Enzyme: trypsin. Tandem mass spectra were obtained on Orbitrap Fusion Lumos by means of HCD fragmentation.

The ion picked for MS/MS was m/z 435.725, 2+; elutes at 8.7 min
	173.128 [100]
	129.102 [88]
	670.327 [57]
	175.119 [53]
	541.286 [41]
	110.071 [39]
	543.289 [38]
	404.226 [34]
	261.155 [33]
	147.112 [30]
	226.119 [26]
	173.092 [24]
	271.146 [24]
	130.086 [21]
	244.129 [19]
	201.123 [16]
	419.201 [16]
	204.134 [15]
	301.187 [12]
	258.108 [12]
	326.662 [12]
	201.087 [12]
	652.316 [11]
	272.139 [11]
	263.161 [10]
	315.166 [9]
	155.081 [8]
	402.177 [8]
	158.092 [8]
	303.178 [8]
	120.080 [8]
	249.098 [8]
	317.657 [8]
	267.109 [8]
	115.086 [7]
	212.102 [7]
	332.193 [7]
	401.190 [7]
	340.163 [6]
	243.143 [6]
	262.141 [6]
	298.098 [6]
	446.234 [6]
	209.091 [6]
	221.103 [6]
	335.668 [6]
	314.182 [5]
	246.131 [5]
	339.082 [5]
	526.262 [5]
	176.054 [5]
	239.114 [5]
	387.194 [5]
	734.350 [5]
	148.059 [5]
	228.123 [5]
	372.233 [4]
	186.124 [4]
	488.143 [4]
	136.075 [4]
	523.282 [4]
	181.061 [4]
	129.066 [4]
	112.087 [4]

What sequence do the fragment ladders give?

The neutral mass is 869.435 Da for the 2+ precursor at m/z 435.725.

y ladder from the C-terminus, baseline water + proton = 19.018:
y1 175.119: +156.101 = R
y2 303.178: +128.059 = Q
y3 404.226: +101.048 = T
y4 541.286: +137.060 = H
y5 670.327: +129.041 = E
Between the last y ion and the whole peptide (MH+): 200.12 = tentatively L/I + S, or T + V, order unknown

Partial sequence: <gap 200.12>EHTQR.

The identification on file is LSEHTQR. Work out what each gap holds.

200.12 = LS (calculated 200.116)
Total: 869.436 Da calculated, 869.435 Da from the precursor.

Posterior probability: 0.95
Explained peaks:
m/z 110.071: Imm-H
m/z 112.087: Imm-R-NH3
m/z 158.092: y1-NH3
m/z 173.128: a2
m/z 175.119: y1
m/z 201.123: b2
m/z 221.103: int. HT-H2O
m/z 239.114: int. HT
m/z 249.098: int. EH-H2O
m/z 262.141: y4-H2O^2+
m/z 267.109: int. EH
m/z 271.146: y4^2+
m/z 303.178: y2
m/z 326.662: y5-H2O^2+
m/z 335.668: y5^2+
m/z 387.194: y3-NH3
m/z 404.226: y3
m/z 541.286: y4
m/z 652.316: y5-H2O
m/z 670.327: y5